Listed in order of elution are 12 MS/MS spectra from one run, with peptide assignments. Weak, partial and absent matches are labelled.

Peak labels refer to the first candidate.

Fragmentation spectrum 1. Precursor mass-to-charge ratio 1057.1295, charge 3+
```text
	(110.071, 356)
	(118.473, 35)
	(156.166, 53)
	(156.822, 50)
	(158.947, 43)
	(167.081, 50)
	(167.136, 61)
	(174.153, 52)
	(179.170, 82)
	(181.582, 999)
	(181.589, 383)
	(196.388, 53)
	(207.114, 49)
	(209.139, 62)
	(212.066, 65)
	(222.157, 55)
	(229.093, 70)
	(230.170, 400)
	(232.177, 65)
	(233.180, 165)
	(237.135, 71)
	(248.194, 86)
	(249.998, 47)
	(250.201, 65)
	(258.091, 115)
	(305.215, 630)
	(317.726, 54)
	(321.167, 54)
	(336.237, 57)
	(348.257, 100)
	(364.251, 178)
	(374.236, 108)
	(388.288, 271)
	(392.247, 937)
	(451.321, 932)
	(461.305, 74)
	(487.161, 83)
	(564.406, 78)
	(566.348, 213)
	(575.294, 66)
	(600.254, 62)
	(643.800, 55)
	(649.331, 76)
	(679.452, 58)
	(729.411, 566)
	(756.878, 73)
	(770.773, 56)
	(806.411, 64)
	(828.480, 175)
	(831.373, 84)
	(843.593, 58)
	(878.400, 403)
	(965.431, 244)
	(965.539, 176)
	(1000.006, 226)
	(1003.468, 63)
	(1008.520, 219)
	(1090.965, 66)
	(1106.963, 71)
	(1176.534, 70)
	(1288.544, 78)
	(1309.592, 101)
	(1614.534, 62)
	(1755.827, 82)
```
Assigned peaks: 110.071 = imm(H) | 209.139 = internal HV-CO | 229.093 = internal NN | 237.135 = internal HV | 258.091 = internal PC[+57.0215] | 305.215 = intact tag | 364.251 = a1 | 392.247 = b1 | 451.321 = y1 | 461.305 = a2 | 487.161 = internal PC[+57.0215]ND | 566.348 = y2 | 575.294 = y7-H3PO4++ | 649.331 = b3 | 729.411 = y3 | 828.480 = y4 | 831.373 = b12++ | 878.400 = b5 | 965.431 = b6 | 965.539 = y5 | 1176.534 = b8
Best hit: [+304.2071]-SPC[+57.0215]NDSPNHSFNNM[+15.9949]S[+79.9663]DHVYDK[+304.2071] (75%); [+304.2071]-SPC[+57.0215]NDSPNHS[+79.9663]FNNM[+15.9949]SDHVYDK[+304.2071] (25%)
The doubt is over which residue is modified.
Taxon: Plasmodium falciparum
Observed mass: 3168.367 Da

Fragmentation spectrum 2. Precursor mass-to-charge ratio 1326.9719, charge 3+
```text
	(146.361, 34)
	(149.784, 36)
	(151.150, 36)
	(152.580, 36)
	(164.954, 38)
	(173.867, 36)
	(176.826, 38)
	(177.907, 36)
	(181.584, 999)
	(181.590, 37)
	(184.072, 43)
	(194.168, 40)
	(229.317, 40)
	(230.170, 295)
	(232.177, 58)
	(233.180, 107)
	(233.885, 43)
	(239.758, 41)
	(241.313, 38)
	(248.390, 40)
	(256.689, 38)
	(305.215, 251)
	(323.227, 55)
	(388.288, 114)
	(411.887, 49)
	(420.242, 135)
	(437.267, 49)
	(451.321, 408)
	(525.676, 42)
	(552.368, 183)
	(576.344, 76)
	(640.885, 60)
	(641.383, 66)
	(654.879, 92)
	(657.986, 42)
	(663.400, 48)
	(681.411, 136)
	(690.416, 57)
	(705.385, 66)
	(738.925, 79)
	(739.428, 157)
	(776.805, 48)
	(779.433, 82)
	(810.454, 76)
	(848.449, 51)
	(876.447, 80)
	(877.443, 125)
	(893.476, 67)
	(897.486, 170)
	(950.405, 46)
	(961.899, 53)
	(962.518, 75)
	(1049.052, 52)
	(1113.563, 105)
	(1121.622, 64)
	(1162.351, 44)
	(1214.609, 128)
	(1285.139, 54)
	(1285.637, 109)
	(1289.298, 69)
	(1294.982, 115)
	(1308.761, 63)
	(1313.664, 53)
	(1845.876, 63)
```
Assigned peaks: 305.215 = intact tag | 420.242 = b1 | 451.321 = y1 | 552.368 = y2 | 576.344 = b2 | 654.879 = b6++ | 663.400 = y3-H2O | 681.411 = y3 | 705.385 = b3 | 738.925 = b8-H3PO4++ | 810.454 = y4 | 876.447 = b5 | 897.486 = y5 | 1113.563 = y7 | 1214.609 = y8 | 1308.761 = b6
Best hit: [+304.2071]-DREGNK[+304.2071]VS[+79.9663]GPYENSENSNVTSESEETK[+304.2071] (85%); [+304.2071]-DREGNK[+304.2071]VSGPYENSENS[+79.9663]NVTSESEETK[+304.2071] (5%); [+304.2071]-DREGNK[+304.2071]VSGPYENS[+79.9663]ENSNVTSESEETK[+304.2071] (5%)
The doubt is over which residue is modified.
Theoretical neutral mass: 3977.8949 Da
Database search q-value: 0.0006
Observed mass: 3977.894 Da

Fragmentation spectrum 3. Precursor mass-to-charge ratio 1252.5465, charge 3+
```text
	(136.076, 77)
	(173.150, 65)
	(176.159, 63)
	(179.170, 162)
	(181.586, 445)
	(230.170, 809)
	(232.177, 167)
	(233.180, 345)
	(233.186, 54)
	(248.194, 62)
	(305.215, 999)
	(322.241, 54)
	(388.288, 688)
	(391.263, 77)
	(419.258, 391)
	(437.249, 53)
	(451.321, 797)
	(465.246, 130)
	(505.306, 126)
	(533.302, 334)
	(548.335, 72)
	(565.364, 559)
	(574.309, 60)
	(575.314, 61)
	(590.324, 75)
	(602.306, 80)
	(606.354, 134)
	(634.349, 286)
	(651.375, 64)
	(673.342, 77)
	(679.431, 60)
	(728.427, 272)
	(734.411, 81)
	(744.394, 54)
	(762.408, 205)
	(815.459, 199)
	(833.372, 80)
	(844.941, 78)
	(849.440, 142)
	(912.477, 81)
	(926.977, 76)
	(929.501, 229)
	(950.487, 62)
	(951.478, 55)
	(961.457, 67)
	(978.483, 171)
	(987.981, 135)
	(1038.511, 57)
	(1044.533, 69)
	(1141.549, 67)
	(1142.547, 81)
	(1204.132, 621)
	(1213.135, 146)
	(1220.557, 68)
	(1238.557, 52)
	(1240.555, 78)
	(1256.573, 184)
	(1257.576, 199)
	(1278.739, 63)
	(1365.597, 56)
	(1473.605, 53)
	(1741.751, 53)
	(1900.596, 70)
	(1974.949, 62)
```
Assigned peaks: 136.076 = imm(Y) | 305.215 = intact tag | 391.263 = a1 | 419.258 = b1 | 451.321 = y1 | 505.306 = a2 | 533.302 = b2 | 548.335 = y2-NH3 | 565.364 = y2 | 606.354 = a3 | 634.349 = b3 | 728.427 = y3 | 734.411 = a4 | 744.394 = b4-H2O | 762.408 = b4 | 815.459 = y4 | 844.941 = b9++ | 849.440 = b5 | 912.477 = y5-NH3 | 929.501 = y5 | 950.487 = a6 | 961.457 = b6-NH3 | 978.483 = b6 | 1044.533 = y6 | 1141.549 = b7 | 1142.547 = b7 isotope | 1238.557 = b8-H2O | 1256.573 = b8 | 1257.576 = b8 isotope
Best hit: [+304.2071]-NNTQSEYDK[+304.2071]YEES[+79.9663]DC[+57.0215]C[+57.0215]DNSYNK[+304.2071] (80%); [+304.2071]-NNTQSEYDK[+304.2071]Y[+79.9663]EESDC[+57.0215]C[+57.0215]DNSYNK[+304.2071] (20%)
The doubt is over which residue is modified.
Taxon: Plasmodium falciparum
Observed mass: 3754.618 Da

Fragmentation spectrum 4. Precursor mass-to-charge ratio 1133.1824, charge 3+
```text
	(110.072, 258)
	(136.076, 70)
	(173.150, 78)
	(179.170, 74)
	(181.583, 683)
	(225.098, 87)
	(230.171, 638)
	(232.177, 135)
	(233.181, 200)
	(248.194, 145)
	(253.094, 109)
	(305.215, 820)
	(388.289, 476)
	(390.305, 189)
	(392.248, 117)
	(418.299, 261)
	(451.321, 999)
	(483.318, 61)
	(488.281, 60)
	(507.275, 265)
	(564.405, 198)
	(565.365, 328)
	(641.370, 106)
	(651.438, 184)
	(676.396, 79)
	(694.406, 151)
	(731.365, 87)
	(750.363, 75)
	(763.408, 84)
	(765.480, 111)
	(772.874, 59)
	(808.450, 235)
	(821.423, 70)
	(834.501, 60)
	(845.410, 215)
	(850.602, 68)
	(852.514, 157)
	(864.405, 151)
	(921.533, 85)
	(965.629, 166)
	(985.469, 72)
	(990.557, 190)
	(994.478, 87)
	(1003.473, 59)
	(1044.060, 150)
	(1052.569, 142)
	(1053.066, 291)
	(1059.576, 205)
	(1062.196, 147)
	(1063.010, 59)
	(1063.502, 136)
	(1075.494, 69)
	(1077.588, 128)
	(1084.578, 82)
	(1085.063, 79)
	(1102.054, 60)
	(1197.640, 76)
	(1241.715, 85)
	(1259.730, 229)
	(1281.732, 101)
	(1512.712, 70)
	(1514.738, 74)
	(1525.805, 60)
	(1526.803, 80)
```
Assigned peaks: 110.072 = imm(H) | 136.076 = imm(Y) | 305.215 = intact tag | 390.305 = a1 | 418.299 = b1 | 451.321 = y1 | 483.318 = b3++ | 565.365 = y2 | 641.370 = b6++ | 676.396 = y3-H2O | 694.406 = y3 | 763.408 = b8++ | 808.450 = y4 | 850.602 = b2 | 921.533 = y5 | 965.629 = b3 | 990.557 = y6-H3PO4 | 994.478 = b12-H3PO4++ | 1063.010 = b13-H3PO4++ | 1063.502 = b13-H3PO4++ isotope | 1077.588 = y7-H3PO4 | 1281.732 = b6 | 1525.805 = b8 | 1526.803 = b8 isotope
Best hit: [+304.2071]-IK[+304.2071]DSNDEDDS[+79.9663]YDHSS[+79.9663]INENK[+304.2071] (90%)
Theoretical neutral mass: 3396.5218 Da
Taxon: Plasmodium falciparum
Observed mass: 3396.525 Da

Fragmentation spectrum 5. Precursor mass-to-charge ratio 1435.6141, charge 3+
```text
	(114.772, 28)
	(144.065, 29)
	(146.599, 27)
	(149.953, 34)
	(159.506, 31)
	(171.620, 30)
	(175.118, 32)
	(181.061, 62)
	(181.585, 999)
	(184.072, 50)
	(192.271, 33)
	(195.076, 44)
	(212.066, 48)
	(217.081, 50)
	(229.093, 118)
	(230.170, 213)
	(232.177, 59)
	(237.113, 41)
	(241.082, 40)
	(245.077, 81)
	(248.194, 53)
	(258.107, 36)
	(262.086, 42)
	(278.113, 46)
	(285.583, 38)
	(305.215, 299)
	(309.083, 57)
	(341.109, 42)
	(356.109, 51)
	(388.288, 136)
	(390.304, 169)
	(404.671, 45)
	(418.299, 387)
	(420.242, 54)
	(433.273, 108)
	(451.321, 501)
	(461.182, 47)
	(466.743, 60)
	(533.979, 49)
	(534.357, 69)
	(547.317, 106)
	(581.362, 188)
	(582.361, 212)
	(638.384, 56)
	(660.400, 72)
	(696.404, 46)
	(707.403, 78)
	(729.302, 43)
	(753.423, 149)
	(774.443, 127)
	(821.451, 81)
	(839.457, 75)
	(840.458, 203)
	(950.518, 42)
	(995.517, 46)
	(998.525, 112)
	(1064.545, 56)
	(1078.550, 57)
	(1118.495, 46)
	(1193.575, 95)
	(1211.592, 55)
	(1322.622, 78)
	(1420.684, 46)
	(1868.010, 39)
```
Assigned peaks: 305.215 = intact tag | 390.304 = a1 | 418.299 = b1 | 451.321 = y1 | 581.362 = b2 | 582.361 = y2 | 638.384 = b3 | 696.404 = y3 | 707.403 = b4-H3PO4 | 753.423 = y4 | 821.451 = b5-H3PO4 | 840.458 = y5 | 998.525 = y7 | 1078.550 = b7-H3PO4 | 1118.495 = y17-H2O++ | 1193.575 = b8-H3PO4 | 1322.622 = b9-H3PO4
Best hit: [+304.2071]-LYGS[+79.9663]NQEDETSTNNNM[+15.9949]NNNYVNNEM[+15.9949]GTSGNMK[+304.2071] (55%); [+304.2071]-LYGSNQEDETS[+79.9663]TNNNM[+15.9949]NNNYVNNEM[+15.9949]GTSGNMK[+304.2071] (15%); [+304.2071]-LYGSNQEDET[+79.9663]STNNNM[+15.9949]NNNYVNNEM[+15.9949]GTSGNMK[+304.2071] (10%); [+304.2071]-LYGSNQEDETST[+79.9663]NNNM[+15.9949]NNNYVNNEM[+15.9949]GTSGNMK[+304.2071] (5%)
The doubt is over which residue is modified.
Taxon: Plasmodium falciparum
Observed mass: 4303.820 Da

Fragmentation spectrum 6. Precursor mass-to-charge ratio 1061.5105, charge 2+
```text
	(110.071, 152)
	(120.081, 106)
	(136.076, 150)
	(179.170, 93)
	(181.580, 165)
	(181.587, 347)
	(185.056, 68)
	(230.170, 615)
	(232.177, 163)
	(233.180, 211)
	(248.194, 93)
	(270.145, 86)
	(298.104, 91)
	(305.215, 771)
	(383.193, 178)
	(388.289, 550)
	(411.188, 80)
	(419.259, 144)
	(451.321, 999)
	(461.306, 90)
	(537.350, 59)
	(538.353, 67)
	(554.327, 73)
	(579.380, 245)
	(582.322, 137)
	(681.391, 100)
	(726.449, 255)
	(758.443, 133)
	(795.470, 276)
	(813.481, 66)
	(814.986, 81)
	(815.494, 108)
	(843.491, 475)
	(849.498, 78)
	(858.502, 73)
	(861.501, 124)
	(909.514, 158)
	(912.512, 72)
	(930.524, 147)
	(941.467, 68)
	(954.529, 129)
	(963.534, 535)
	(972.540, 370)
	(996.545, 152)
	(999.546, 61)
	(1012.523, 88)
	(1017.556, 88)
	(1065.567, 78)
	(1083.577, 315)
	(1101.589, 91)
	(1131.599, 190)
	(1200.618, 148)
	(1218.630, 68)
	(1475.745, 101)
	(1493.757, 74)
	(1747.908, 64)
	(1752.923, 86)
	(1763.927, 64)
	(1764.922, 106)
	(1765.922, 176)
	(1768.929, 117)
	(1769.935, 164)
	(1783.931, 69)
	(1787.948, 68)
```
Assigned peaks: 120.081 = imm(F) | 298.104 = b3-H3PO4 | 305.215 = intact tag | 411.188 = b4-H3PO4 | 451.321 = y1 | 579.380 = y2 | 726.449 = y3 | 758.443 = y8-H3PO4++ | 795.470 = y4-H3PO4 | 814.986 = y9-H3PO4++ | 815.494 = y9-H3PO4++ isotope | 843.491 = b5-H3PO4 | 909.514 = y5-H3PO4 | 930.524 = b6-H3PO4 | 941.467 = b5 | 996.545 = y6-H3PO4 | 1012.523 = prec-H3PO4++ | 1017.556 = b7-H3PO4 | 1083.577 = y7-H3PO4 | 1131.599 = b8-H3PO4
Best hit: [+42.0106]-ADS[+79.9663]IK[+304.2071]SSNS[+79.9663]FQK[+304.2071] (99%)
Theoretical neutral mass: 2121.0042 Da
Taxon: Plasmodium falciparum
Observed mass: 2121.006 Da

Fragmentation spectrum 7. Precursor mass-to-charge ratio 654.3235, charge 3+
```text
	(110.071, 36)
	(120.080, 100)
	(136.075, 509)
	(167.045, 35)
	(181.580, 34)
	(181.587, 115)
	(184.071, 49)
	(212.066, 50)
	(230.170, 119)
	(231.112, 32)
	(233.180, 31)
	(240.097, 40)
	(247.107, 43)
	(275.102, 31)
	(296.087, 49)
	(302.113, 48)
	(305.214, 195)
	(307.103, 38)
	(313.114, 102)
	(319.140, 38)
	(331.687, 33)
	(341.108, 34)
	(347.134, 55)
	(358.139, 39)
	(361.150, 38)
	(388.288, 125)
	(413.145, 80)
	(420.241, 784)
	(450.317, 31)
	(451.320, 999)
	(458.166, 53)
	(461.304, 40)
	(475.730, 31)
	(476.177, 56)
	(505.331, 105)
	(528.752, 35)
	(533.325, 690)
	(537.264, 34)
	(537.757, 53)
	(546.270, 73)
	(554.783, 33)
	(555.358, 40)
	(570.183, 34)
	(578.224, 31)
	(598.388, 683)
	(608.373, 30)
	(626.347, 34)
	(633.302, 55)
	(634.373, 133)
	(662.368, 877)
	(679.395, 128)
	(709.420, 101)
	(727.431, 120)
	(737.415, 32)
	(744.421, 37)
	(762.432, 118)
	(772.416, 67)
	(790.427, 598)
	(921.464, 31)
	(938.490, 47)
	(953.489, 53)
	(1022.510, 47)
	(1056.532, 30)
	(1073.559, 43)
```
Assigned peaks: 120.080 = imm(F) | 136.075 = imm(Y) | 305.214 = intact tag | 420.241 = b1 | 451.320 = y1 | 505.331 = a2 | 533.325 = b2 | 598.388 = y2 | 634.373 = a3 | 662.368 = b3 | 709.420 = y3-H2O | 727.431 = y3 | 762.432 = a4 | 772.416 = b4-H2O | 790.427 = b4 | 953.489 = b5 | 1022.510 = b6-H3PO4 | 1073.559 = y6-H3PO4
Best hit: [+304.2071]-DIEQYS[+79.9663]NEFK[+304.2071] (99%)
Theoretical neutral mass: 1959.9476 Da
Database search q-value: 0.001
Taxon: Plasmodium falciparum
Observed mass: 1959.949 Da

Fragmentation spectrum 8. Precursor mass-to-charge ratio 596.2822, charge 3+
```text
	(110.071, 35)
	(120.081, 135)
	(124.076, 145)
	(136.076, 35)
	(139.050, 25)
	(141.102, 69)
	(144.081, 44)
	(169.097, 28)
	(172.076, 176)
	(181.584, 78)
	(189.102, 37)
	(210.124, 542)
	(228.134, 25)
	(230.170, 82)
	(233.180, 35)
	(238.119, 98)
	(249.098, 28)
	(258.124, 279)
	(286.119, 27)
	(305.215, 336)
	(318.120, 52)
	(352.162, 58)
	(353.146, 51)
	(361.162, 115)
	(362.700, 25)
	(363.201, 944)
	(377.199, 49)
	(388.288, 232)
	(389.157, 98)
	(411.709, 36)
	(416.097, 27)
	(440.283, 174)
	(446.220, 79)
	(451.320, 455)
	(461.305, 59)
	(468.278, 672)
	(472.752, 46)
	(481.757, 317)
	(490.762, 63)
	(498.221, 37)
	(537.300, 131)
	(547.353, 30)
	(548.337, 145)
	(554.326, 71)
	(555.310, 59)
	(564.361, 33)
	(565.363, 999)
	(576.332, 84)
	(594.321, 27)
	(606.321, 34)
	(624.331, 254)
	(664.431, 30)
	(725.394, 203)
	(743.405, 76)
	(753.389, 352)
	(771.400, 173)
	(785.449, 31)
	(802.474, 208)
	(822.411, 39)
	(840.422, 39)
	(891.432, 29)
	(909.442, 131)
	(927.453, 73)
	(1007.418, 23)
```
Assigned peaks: 120.081 = imm(F) | 136.076 = imm(Y) | 305.215 = intact tag | 440.283 = a1 | 451.320 = y1 | 468.278 = b1 | 537.300 = b2-H2O | 547.353 = y2-H2O | 548.337 = y2-NH3 | 555.310 = b2 | 565.363 = y2 | 624.331 = b3-H3PO4 | 664.431 = y3 | 771.400 = b4-H3PO4
Best hit: [+304.2071]-YSS[+79.9663]FSS[+79.9663]VNK[+304.2071] (45%); [+304.2071]-YSS[+79.9663]FS[+79.9663]SVNK[+304.2071] (40%); [+304.2071]-YSSFS[+79.9663]S[+79.9663]VNK[+304.2071] (10%)
The doubt is over which residue is modified.
Observed mass: 1785.825 Da

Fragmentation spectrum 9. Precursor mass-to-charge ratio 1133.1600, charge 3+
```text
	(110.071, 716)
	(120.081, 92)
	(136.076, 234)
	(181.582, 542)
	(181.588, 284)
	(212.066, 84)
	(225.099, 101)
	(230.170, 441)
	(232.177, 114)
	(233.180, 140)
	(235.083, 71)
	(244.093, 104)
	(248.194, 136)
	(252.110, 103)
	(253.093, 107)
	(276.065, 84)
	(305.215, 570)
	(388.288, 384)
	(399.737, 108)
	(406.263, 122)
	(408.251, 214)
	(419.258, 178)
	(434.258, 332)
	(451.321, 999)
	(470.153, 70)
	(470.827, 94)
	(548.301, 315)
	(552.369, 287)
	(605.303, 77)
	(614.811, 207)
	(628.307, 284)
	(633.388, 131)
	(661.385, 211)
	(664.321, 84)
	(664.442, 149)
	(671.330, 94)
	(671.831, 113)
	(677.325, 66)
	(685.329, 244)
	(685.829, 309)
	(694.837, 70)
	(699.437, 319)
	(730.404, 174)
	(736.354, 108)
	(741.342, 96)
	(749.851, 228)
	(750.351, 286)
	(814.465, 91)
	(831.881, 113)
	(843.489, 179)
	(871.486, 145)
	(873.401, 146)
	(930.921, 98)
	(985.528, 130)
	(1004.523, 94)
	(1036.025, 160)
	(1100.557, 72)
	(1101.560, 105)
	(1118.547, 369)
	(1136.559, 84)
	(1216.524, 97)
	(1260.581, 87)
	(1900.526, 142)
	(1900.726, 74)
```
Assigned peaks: 110.071 = imm(H) | 120.081 = imm(F) | 136.076 = imm(Y) | 225.099 = internal DH-CO | 244.093 = internal NE | 252.110 = internal HN | 253.093 = internal DH | 276.065 = internal C[+57.0215]D | 305.215 = intact tag | 406.263 = a1 | 434.258 = b1 | 451.321 = y1 | 548.301 = b2 | 552.369 = y2 | 628.307 = b8-H3PO4++ | 633.388 = a3 | 661.385 = b3 | 685.329 = b9-H3PO4++ | 685.829 = b9-H3PO4++ isotope | 699.437 = y3 | 730.404 = b4-H3PO4 | 749.851 = b10-H3PO4++ | 750.351 = b10-H3PO4++ isotope | 814.465 = y4 | 843.489 = b5-H3PO4 | 871.486 = y5 | 985.528 = y6 | 1100.557 = y7 | 1118.547 = b7-H3PO4 | 1216.524 = b7 | 1260.581 = y8
Best hit: [+304.2071]-ENLS[+79.9663]LC[+57.0215]DHNEYTNYC[+57.0215]DNGDFTK[+304.2071] (99%)
Theoretical neutral mass: 3396.4561 Da
Taxon: Plasmodium falciparum
Observed mass: 3396.458 Da

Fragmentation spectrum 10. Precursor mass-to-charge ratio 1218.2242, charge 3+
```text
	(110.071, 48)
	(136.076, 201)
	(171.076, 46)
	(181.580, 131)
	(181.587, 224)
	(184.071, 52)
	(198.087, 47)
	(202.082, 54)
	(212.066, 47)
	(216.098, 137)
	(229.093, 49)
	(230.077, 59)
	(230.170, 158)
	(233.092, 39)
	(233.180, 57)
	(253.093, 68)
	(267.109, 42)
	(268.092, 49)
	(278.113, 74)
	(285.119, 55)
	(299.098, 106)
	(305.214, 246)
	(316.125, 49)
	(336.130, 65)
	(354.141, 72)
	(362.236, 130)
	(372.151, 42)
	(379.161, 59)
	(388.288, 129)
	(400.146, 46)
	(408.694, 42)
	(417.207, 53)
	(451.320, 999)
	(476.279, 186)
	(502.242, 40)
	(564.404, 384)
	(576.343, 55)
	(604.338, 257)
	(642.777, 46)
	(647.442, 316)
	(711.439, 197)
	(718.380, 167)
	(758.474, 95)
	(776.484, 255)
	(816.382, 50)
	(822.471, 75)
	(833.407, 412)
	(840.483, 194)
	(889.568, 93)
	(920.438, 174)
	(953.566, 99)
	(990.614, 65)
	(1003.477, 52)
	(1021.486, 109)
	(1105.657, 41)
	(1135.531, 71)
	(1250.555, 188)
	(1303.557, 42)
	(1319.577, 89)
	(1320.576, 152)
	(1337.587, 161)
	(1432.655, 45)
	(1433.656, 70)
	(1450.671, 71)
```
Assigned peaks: 136.076 = imm(Y) | 184.071 = internal SN-H2O | 198.087 = internal TN-H2O | 202.082 = internal SN | 216.098 = internal TN | 229.093 = internal NN | 230.077 = internal ND | 278.113 = internal YN | 305.214 = intact tag | 316.125 = internal SNN | 362.236 = b1 | 379.161 = internal YNT | 451.320 = y1 | 476.279 = b2 | 564.404 = y2 | 576.343 = a3 | 604.338 = b3 | 647.442 = y3-CH4SO | 711.439 = y3 | 718.380 = b4 | 776.484 = y4-CH4SO | 816.382 = b5-NH3 | 822.471 = y4-H2O | 833.407 = b5 | 840.483 = y4 | 889.568 = y5-CH4SO | 920.438 = b6 | 953.566 = y5 | 990.614 = y6-CH4SO | 1003.477 = b7-H2O | 1021.486 = b7 | 1135.531 = b8 | 1250.555 = b9 | 1319.577 = b10-H2O | 1337.587 = b10 | 1432.655 = b11-H2O | 1433.656 = b11-NH3 | 1450.671 = b11
Best hit: [+304.2071]-GNQNDSTNDSIYNTSSNNS[+79.9663]SNTLEM[+15.9949]LK[+304.2071] (25%); [+304.2071]-GNQNDSTNDSIYNTSSNNSS[+79.9663]NTLEM[+15.9949]LK[+304.2071] (20%); [+304.2071]-GNQNDSTNDSIYNTS[+79.9663]SNNSSNTLEM[+15.9949]LK[+304.2071] (20%); [+304.2071]-GNQNDSTNDSIYNTSS[+79.9663]NNSSNTLEM[+15.9949]LK[+304.2071] (15%)
The doubt is over which residue is modified.
Observed mass: 3651.651 Da

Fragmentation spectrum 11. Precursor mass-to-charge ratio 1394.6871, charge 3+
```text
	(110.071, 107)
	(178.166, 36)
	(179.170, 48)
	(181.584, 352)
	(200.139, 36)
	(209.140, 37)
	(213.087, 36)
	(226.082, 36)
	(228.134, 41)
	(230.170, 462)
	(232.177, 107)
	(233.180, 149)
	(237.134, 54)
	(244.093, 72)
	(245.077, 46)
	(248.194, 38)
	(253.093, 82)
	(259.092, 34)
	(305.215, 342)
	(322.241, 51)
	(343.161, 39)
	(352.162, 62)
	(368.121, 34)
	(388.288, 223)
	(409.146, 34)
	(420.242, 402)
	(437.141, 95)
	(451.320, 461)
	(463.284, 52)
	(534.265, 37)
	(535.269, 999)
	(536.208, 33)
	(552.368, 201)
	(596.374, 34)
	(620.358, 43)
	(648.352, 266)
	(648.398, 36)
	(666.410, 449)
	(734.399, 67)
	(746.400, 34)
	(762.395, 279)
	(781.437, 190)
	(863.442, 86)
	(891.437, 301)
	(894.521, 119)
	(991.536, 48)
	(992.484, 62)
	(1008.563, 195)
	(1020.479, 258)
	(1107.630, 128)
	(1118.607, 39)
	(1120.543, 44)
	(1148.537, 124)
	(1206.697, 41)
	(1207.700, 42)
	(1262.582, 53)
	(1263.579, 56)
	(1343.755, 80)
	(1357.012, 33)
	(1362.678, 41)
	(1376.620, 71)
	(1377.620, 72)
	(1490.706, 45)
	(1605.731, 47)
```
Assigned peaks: 110.071 = imm(H) | 200.139 = internal IN-CO | 209.140 = internal HV-CO | 226.082 = internal NE-H2O | 228.134 = internal IN | 237.134 = internal HV | 244.093 = internal NE | 245.077 = internal DE | 253.093 = internal DH | 259.092 = internal EE | 305.215 = intact tag | 343.161 = internal DIN | 352.162 = internal DHV | 368.121 = internal DDH | 420.242 = b1 | 451.320 = y1 | 535.269 = b2 | 552.368 = y2 | 596.374 = internal YK[+304.2071] | 620.358 = a3 | 648.352 = b3 | 648.398 = y3-H2O | 666.410 = y3 | 734.399 = a4 | 762.395 = b4 | 781.437 = y4 | 863.442 = a5 | 891.437 = b5 | 894.521 = y5 | 991.536 = y6-NH3 | 992.484 = a6 | 1008.563 = y6 | 1020.479 = b6 | 1107.630 = y7 | 1120.543 = a7 | 1148.537 = b7 | 1206.697 = y8 | 1207.700 = y8 isotope | 1262.582 = b8 | 1263.579 = b8 isotope | 1343.755 = y9 | 1376.620 = b9 | 1377.620 = b9 isotope
Best hit: [+304.2071]-DDINEEQNNIDEIYK[+304.2071]S[+79.9663]DDHVVNLDNTK[+304.2071] (90%); [+304.2071]-DDINEEQNNIDEIY[+79.9663]K[+304.2071]SDDHVVNLDNTK[+304.2071] (10%)
The doubt is over which residue is modified.
Theoretical neutral mass: 4181.0259 Da
Taxon: Plasmodium falciparum
Observed mass: 4181.039 Da

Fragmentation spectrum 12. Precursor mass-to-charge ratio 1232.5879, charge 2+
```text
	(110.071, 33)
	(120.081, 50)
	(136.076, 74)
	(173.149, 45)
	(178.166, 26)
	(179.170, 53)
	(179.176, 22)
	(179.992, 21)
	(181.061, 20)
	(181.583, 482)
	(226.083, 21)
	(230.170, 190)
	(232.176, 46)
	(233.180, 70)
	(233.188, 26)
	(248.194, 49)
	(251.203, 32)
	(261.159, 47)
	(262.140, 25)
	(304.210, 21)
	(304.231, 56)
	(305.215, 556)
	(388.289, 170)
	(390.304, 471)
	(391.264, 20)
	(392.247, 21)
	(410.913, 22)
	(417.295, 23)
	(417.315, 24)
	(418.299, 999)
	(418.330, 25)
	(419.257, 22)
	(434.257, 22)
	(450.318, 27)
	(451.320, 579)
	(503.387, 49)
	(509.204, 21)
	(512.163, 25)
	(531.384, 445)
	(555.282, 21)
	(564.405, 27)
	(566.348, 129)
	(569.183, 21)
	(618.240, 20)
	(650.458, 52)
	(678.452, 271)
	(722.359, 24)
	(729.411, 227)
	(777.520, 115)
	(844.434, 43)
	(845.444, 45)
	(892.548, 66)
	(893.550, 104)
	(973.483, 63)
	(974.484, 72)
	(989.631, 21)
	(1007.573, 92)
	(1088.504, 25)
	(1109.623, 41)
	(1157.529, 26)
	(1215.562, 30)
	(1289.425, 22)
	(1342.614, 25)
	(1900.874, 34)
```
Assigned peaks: 120.081 = imm(F) | 136.076 = imm(Y) | 261.159 = internal IF | 305.215 = intact tag | 390.304 = a1 | 418.299 = b1 | 451.320 = y1 | 503.387 = a2 | 531.384 = b2 | 566.348 = y2 | 650.458 = a3 | 678.452 = b3 | 729.411 = y3 | 777.520 = b4 | 844.434 = y4 | 845.444 = y4 isotope | 892.548 = b5 | 973.483 = y5 | 974.484 = y5 isotope | 1007.573 = b6 | 1088.504 = y6 | 1157.529 = y7-H3PO4
Best hit: [+304.2071]-IIFVDDTTS[+79.9663]DEDYDK[+304.2071] (65%); [+304.2071]-IIFVDDT[+79.9663]TSDEDYDK[+304.2071] (25%); [+304.2071]-IIFVDDTT[+79.9663]SDEDYDK[+304.2071] (10%)
The doubt is over which residue is modified.
Taxon: Plasmodium falciparum
Observed mass: 2463.161 Da

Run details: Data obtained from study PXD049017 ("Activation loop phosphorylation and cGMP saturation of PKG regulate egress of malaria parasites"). Taxonomy: Plasmodium falciparum 3D7. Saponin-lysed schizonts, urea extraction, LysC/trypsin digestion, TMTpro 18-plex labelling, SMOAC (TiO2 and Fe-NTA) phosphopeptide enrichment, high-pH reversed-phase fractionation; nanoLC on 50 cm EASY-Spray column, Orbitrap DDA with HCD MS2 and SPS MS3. The sample: strain: 3D7; material: schizonts; treatment: compound 2 for 2 h then washout for 15 min; extract: phosphopeptides (SMOAC TiO2 and Fe-NTA), high pH reversed-phase fraction; tmt mix: PKG-GFP control, pkg T695A and pkg T695E lines (rapamycin treated), 3 biological x 2 technical replicates; fraction: 4. Enzymatic digestion was performed using trypsin. The instrument in this experiment was Orbitrap Eclipse; ions were fragmented by HCD.